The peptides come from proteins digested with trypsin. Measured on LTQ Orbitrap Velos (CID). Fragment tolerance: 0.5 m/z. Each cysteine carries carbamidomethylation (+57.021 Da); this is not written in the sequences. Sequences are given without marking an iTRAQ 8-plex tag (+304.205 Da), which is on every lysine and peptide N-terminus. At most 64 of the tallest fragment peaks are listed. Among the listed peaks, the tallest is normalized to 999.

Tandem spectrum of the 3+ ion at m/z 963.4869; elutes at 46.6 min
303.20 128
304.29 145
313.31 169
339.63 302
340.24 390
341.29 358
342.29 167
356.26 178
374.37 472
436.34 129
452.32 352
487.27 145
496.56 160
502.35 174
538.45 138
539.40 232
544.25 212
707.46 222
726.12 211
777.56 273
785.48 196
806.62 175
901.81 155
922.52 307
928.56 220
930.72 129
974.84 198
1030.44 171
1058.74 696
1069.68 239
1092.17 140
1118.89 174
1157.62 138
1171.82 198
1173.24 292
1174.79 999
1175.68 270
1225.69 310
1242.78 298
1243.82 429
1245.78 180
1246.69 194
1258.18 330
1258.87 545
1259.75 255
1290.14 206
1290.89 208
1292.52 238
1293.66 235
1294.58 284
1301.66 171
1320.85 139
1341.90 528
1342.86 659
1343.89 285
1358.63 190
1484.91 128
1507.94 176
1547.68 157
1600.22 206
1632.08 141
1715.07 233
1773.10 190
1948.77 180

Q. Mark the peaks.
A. 303.20 = y2, 356.26 = y3-H2O, 374.37 = y3, 452.32 = b1, 539.40 = b2, 544.25 = y5, 707.46 = y6, 806.62 = y7, 1058.74 = b7, 1069.68 = y21^2, 1171.82 = b8, 1173.24 = b20^2, 1174.79 = y11, 1242.78 = b9, 1258.18 = b22^2, 1341.90 = b10, 1547.68 = y15, 1715.07 = b14

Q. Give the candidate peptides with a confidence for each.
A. FSPDGSYLAVGSNDGPVDVYAVAQR
P(correct): 0.99

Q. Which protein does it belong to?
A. EMAP like 6 (Eml6, A0ABK0LRF1, Rattus norvegicus), residues 416 to 440 (other genes whose proteins hold it: 1).

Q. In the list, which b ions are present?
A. b1, b2, b7, b8, b9, b10, b14, b20 and b22.

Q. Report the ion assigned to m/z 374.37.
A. Peak m/z 374.37 -> y3: the last 3 residues (AQR), charge 1+.

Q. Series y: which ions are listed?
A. y2, y3, y5, y6, y7, y11, y15 and y21.